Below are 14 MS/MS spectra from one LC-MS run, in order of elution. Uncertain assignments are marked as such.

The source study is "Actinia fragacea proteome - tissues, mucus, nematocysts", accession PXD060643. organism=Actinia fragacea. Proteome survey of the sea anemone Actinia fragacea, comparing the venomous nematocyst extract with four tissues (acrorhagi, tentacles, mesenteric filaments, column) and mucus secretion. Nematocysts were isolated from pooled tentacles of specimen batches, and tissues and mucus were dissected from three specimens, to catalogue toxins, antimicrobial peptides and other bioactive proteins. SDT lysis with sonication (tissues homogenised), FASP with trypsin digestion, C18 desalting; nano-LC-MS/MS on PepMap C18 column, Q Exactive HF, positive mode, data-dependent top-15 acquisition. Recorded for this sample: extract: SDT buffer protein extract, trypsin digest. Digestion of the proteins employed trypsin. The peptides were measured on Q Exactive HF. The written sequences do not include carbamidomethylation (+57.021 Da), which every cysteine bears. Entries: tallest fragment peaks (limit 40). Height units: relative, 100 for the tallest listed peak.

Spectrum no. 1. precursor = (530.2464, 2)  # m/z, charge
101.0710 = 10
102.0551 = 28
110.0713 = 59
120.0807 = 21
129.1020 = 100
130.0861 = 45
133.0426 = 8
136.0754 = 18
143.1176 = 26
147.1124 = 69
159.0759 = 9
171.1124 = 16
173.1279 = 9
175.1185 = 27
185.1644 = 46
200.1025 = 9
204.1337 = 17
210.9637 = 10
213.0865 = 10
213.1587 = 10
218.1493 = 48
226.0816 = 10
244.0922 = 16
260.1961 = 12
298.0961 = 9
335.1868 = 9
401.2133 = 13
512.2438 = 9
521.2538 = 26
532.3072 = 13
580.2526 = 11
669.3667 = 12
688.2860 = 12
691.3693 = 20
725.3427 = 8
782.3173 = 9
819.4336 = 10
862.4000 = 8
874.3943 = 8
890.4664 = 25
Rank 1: none found

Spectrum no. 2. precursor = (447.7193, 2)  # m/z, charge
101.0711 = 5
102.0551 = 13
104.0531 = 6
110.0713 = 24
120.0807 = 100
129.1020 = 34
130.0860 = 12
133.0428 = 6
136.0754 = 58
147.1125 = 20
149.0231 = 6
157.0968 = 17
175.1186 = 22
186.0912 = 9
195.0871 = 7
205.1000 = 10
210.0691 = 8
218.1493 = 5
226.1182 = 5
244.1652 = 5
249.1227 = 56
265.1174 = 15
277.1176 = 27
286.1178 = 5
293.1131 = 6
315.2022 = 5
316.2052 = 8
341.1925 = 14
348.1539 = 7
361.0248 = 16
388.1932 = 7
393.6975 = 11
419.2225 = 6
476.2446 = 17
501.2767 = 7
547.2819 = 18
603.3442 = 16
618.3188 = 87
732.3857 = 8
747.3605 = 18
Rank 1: unidentified

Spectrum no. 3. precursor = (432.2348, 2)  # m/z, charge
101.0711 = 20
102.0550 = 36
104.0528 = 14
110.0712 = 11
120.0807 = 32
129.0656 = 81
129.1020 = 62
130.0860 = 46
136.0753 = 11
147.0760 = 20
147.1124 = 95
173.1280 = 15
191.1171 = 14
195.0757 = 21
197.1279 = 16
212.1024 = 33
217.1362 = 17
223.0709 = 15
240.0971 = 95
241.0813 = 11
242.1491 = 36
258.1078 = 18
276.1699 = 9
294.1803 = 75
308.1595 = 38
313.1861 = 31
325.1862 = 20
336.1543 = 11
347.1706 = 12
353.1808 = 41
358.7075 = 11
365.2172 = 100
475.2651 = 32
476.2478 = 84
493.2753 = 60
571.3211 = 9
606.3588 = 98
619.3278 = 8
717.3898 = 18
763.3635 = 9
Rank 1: EQIQAFK
Confidence: high
Monoisotopic mass: 862.4549 Da | Share of listed intensity explained: 73% | Backbone bonds with an ion: 5 of 6 | Order not shown by the fragments: E1-Q2
Ions assigned:
mz,ion
101.07,imm Q
102.06,a1
120.08,imm F
129.10,y1-H2O
130.09,y1-NH3
147.11,y1
240.10,b2-H2O
241.08,b2-NH3
242.15,int QI
258.11,b2
276.17,y2-H2O
294.18,y2
313.19,int IQA
347.17,int QAF
353.18,b3-H2O
365.22,y3
475.27,y4-H2O
476.25,y4-NH3
493.28,y4
606.36,y5
717.39,y6-NH3

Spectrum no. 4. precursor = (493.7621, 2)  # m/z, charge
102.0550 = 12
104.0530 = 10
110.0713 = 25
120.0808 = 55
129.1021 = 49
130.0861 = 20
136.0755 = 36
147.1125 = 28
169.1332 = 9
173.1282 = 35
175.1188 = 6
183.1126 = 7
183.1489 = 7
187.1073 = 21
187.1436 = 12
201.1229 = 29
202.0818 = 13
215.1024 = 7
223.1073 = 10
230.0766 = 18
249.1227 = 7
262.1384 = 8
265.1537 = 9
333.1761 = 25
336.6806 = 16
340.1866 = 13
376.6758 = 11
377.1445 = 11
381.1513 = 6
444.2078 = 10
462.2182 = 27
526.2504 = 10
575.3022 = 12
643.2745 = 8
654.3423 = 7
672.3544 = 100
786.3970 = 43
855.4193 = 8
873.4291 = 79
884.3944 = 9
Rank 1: KGEEIPGEK
Confidence: very low
Ions assigned:
mz,ion
102.06,imm E
129.10,y1-H2O
130.09,y1-NH3
147.11,y1
333.18,y3
336.68,y6 2+
340.19,int EIP
444.21,b4
654.34,b6
672.35,y6

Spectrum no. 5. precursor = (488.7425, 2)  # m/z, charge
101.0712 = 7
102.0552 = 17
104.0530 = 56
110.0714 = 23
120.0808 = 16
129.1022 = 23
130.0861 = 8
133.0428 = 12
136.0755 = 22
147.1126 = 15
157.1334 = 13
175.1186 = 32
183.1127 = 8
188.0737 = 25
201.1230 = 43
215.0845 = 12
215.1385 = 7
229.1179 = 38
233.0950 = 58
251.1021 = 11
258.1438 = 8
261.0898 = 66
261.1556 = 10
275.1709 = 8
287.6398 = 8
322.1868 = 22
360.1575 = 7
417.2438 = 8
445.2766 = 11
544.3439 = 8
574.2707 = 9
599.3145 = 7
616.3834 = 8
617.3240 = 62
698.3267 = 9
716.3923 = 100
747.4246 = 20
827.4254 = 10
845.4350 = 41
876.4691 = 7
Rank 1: MEVEALER
Confidence: high
Monoisotopic mass: 975.4695 Da | Share of listed intensity explained: 62% | Backbone bonds with an ion: 5 of 7 | Order not shown by the fragments: E4-A5, L6-E7
Ions assigned:
mz,ion
102.06,imm E
104.05,imm M
175.12,y1
201.12,int EV-CO
229.12,int EV
233.10,a2
261.09,b2
360.16,b3
417.24,y3
599.31,y5-H2O
617.32,y5
716.39,y6
827.43,y7-H2O
845.44,y7

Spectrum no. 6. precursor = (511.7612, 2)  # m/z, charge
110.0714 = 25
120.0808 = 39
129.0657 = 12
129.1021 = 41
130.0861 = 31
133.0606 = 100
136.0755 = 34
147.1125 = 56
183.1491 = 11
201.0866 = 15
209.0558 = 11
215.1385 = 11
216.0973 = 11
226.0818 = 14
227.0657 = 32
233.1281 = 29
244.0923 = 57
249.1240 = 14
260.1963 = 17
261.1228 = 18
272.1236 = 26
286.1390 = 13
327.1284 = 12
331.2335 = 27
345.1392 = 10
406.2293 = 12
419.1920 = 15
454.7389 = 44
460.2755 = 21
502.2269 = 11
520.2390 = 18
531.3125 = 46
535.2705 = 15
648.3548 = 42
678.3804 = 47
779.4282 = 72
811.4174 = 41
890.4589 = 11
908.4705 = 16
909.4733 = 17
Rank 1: DQTFAEAIK
Confidence: very high
Monoisotopic mass: 1021.5080 Da | Share of listed intensity explained: 56% | Backbone bonds with an ion: 7 of 8 | Order not shown by the fragments: D1-Q2
Ions assigned:
mz,ion
120.08,imm F
129.10,y1-H2O
130.09,y1-NH3
147.11,y1
201.09,int AE
216.10,a2
226.08,b2-H2O
227.07,b2-NH3
244.09,b2
249.12,int TF
260.20,y2
272.12,int AEA
327.13,b3-H2O
331.23,y3
345.14,b3
419.19,int FAEA
460.28,y4
531.31,y5
678.38,y6
779.43,y7
890.46,y8-NH3

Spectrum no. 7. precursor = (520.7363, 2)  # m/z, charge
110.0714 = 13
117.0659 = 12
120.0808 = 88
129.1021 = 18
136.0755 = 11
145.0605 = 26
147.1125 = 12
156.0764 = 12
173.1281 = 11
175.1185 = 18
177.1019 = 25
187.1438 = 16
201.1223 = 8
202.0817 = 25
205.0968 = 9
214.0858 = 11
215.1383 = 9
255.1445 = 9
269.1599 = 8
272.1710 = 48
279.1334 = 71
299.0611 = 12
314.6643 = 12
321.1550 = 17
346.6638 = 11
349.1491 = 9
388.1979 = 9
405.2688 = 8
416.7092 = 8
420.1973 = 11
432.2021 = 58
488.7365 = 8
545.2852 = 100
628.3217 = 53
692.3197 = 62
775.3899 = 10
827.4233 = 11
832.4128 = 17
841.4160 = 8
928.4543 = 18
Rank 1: none found

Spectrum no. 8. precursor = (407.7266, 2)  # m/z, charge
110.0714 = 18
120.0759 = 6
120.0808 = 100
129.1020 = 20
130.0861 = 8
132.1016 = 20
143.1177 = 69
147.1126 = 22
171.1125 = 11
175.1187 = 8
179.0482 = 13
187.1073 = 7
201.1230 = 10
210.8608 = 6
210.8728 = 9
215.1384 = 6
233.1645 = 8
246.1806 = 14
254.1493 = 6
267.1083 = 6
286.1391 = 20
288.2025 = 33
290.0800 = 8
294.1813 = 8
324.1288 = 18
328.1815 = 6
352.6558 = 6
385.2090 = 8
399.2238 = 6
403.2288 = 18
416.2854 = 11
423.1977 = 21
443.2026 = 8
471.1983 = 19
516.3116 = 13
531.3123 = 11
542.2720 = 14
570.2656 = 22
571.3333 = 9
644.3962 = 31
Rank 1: unknown

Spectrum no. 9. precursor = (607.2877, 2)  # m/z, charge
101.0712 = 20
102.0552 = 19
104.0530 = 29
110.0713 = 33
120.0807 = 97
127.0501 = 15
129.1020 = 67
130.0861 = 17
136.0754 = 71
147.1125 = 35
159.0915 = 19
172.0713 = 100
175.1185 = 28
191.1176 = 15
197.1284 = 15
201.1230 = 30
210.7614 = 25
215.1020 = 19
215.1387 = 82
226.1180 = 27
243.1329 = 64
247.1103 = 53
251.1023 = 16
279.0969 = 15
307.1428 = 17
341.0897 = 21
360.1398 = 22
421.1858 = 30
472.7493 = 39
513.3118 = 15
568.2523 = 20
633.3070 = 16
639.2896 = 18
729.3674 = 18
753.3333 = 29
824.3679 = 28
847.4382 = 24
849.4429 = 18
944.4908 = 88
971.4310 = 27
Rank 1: unknown

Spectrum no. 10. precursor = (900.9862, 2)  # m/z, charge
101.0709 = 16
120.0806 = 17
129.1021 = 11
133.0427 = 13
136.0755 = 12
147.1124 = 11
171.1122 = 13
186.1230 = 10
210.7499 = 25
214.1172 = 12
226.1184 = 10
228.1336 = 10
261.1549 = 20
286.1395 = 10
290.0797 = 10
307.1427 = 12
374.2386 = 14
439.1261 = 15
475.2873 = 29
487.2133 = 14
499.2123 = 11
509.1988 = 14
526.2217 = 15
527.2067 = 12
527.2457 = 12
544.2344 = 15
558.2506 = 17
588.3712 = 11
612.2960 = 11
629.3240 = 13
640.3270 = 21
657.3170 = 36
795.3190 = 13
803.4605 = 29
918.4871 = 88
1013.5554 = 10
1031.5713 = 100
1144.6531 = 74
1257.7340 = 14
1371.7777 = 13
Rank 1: KPRSQSAYLLFAYEK
Confidence: low
Ions assigned:
mz,ion
101.07,imm Q
120.08,imm F
129.10,y1-H2O
136.08,imm Y
147.11,y1
657.32,y5
918.49,b8
1013.56,b9-H2O
1031.57,b9
1144.65,b10

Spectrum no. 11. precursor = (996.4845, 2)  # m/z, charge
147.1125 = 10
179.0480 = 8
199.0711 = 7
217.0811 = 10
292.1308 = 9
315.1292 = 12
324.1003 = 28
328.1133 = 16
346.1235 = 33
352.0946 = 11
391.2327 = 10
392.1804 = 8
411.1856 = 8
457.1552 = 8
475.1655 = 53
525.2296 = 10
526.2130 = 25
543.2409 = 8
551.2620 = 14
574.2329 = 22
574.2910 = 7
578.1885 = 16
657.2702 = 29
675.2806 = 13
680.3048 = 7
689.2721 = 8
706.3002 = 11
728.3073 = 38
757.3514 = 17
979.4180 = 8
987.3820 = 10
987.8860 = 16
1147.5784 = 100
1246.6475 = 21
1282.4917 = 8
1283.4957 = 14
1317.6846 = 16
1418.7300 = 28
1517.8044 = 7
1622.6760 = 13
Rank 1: not identified

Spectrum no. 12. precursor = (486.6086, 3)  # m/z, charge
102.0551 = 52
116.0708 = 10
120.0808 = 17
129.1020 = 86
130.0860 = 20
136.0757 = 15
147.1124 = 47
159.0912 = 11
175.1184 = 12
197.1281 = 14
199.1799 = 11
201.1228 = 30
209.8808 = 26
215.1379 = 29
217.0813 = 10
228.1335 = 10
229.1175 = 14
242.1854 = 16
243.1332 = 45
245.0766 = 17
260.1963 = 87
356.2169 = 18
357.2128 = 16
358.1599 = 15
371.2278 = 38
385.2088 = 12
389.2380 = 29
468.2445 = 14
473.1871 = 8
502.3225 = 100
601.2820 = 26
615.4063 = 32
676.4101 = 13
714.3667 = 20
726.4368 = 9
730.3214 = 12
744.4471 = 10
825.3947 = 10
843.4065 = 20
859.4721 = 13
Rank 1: not identified

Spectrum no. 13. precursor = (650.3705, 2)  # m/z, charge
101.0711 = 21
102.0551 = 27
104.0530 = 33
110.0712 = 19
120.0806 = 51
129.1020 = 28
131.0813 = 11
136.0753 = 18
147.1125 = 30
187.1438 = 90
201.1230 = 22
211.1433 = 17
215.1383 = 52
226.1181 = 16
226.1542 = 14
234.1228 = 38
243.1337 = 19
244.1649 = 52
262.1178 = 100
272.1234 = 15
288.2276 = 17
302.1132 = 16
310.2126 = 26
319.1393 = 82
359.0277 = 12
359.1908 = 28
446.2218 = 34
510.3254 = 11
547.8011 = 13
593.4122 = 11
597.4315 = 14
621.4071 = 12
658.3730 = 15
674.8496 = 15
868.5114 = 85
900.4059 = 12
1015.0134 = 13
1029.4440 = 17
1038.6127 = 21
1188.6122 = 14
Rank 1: NFGIPIVISPDK
Confidence: high
Other contenders: NFGIPIVISDPK [very low]
The order of two neighbouring residues is in doubt.
Monoisotopic mass: 1298.7234 Da | Share of listed intensity explained: 51% | Backbone bonds with an ion: 7 of 11 | Order not shown by the fragments: N1-F2, P5-I6, V7-I8, P10-D11
Ions assigned for the leading candidate:
mz,ion
120.08,imm F
129.10,y1-H2O
147.11,y1
201.12,int IS
211.14,int IP
234.12,a2
262.12,b2
302.11,b3-NH3
310.21,int PIV
319.14,b3
359.19,y3
446.22,y4
510.33,int PIVIS
658.37,y6
868.51,y8

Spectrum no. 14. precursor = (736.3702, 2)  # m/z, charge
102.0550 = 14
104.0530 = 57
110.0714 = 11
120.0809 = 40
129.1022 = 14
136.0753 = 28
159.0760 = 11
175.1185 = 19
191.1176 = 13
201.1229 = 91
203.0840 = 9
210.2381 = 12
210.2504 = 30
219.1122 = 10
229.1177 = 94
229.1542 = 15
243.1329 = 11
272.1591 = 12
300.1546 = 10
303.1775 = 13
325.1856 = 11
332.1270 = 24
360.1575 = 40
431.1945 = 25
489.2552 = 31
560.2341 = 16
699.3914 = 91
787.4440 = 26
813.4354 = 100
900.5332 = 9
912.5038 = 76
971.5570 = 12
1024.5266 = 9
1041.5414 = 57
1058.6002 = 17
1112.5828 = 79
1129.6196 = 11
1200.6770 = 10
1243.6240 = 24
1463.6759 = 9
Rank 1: unassigned